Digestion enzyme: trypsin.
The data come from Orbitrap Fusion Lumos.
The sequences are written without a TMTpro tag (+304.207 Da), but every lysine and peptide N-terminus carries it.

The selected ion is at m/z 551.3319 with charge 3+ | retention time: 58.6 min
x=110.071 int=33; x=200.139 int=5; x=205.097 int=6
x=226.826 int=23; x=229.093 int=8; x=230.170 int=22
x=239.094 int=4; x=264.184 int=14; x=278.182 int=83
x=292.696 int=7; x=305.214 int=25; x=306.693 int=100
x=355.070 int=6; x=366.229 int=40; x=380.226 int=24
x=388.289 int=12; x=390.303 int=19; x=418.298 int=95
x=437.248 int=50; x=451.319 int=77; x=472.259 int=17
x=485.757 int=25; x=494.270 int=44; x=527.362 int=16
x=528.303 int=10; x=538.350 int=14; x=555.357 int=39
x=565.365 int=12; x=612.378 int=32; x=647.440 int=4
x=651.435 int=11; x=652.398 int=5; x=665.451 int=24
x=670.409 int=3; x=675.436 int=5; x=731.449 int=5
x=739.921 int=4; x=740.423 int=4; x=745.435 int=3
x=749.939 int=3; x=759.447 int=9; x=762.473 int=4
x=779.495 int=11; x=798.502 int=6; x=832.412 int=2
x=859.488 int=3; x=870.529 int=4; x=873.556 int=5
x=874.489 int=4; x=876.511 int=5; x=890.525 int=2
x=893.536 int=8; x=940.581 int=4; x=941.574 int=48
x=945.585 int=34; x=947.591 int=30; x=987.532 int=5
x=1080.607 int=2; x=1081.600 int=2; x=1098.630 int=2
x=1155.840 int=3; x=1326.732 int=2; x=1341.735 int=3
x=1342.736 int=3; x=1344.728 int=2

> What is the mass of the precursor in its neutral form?
Taking the proton mass 1.00728 off the m/z and then multiplying by 3 gives 1650.974 Da.

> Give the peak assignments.
y_1 +K = 451.319, y_3 +LT = 665.451, y_4 +N = 779.495, y_5 +N = 893.536, b_1 +L = 418.298, b_2 +H = 555.357, b_2 2+ = 278.182, b_3 +G = 612.378, b_3 2+ = 306.693, b_4 +F = 759.447, b_4 2+ = 380.226, b_5 2+ +N = 437.248, b_6 +N = 987.532, b_6 2+ = 494.270, y_3-H2O = 647.440, y_4-NH3 = 762.473, y_5-NH3 = 876.511, y_7-NH3 = 1080.607, b_6-NH3 2+ = 485.757, a_1 = 390.303, a_2 = 527.362, a_4 = 731.449, internal GF = 205.097, internal NN = 229.093, imm(H) = 110.071, intact tag = 305.214

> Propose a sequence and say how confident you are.
  LHGFNNLTK - very strong

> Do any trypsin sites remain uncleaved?
Zero missed sites.

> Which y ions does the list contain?
y1, y3, y4 and y5.